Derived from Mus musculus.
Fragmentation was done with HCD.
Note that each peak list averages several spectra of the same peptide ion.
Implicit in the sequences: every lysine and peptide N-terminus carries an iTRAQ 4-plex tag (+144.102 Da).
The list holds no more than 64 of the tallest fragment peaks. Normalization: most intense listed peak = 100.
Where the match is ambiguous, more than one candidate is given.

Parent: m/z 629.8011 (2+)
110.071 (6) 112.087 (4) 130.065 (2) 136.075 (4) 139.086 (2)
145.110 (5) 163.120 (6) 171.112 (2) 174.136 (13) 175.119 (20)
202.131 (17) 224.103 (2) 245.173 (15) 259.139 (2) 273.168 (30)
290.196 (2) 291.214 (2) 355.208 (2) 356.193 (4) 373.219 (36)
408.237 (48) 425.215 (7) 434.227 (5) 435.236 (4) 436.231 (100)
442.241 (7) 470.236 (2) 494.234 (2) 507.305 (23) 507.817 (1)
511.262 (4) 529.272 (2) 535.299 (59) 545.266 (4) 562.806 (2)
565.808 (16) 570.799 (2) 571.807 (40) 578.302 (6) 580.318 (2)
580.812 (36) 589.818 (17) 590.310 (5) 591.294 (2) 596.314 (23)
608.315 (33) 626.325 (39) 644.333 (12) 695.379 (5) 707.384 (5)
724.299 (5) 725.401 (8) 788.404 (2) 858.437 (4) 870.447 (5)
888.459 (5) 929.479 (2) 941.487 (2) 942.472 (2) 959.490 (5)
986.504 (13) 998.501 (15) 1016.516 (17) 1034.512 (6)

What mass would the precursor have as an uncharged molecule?
Multiplying (m/z − 1.00728) by 2 gives a neutral mass of 1257.588 Da.

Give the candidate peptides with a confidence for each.
GAYVPSS(ph)PTR - near certain

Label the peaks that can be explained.
175.119,y1
373.219,y3
724.299,y6
202.131,b1
273.168,b2
436.231,b3
535.299,b4
259.139,y2-NH3
355.208,y3-H2O
356.193,y3-NH3
442.241,y4-H3PO4
529.272,y5-H3PO4
626.325,y6-H3PO4
888.459,y8-H3PO4
959.490,y9-H3PO4
788.404,b7-H3PO4
986.504,b9-H3PO4
174.136,a1
245.173,a2
408.237,a3
507.305,a4
580.812,precursor-H3PO4++
112.087,imm R-NH3
136.075,imm Y
145.110,tag ion

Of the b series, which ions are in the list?
b1, b2, b3 and b4.

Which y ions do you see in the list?
y1, y3 and y6.

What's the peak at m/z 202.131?
Peak at m/z 202.131, assigned b1: the first residue (G), charge 1+.